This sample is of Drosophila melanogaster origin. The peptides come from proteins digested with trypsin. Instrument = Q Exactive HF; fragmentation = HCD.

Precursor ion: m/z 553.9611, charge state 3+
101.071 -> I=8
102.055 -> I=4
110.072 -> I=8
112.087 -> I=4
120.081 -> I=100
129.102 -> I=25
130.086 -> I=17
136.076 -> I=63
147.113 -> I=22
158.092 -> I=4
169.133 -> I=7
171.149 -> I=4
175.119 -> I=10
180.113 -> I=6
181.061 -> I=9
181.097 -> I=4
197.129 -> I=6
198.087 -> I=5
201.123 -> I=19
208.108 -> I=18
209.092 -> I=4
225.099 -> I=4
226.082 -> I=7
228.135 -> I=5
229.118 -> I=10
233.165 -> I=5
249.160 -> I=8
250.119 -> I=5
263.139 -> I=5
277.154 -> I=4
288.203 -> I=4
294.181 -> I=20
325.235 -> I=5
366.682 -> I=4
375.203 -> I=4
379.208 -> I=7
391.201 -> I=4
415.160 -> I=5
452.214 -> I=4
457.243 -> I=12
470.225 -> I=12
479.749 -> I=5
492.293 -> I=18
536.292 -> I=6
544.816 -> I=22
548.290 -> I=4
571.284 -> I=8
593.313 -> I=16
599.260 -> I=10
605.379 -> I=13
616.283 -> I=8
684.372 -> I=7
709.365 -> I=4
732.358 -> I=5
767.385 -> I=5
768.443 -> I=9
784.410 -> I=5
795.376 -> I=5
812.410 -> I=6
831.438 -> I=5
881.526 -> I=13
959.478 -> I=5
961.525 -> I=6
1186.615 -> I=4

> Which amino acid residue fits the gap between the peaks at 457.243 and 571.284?
The gap is 114.041, which matches asparagine (N), residue mass 114.043.

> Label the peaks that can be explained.
y1 +K 147.113, y2 +F 294.181, y3 +Y 457.243, y4 +N 571.284, y5 +L 684.372, y6 +F 831.438, y1-H2O 129.102, y1-NH3 130.086, y2-NH3 277.154, b2-H2O 225.099, b2-NH3 226.082, b5-NH3 616.283, b7-NH3 812.410, b8-NH3 959.478, b8-H2O^2 479.749, b9-H2O^2 536.292, b10-H2O^2 593.313, a1 101.071, int(PV-CO) 169.133, int(PV) 197.129, int(LN) 228.135, int(FLN) 375.203, immonium R-NH3 112.087, immonium F 120.081, immonium Y 136.076

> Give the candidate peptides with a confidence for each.
QNSFRPVFLNYFK (0.99)

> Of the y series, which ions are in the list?
y1, y2, y3, y4, y5 and y6.

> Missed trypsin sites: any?
None were missed.

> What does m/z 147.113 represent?
The signal at m/z 147.113 corresponds to y1, namely the last residue (K), charge 1+.

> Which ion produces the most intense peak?
That peak, m/z 120.081, is immonium F: the immonium ion of phenylalanine.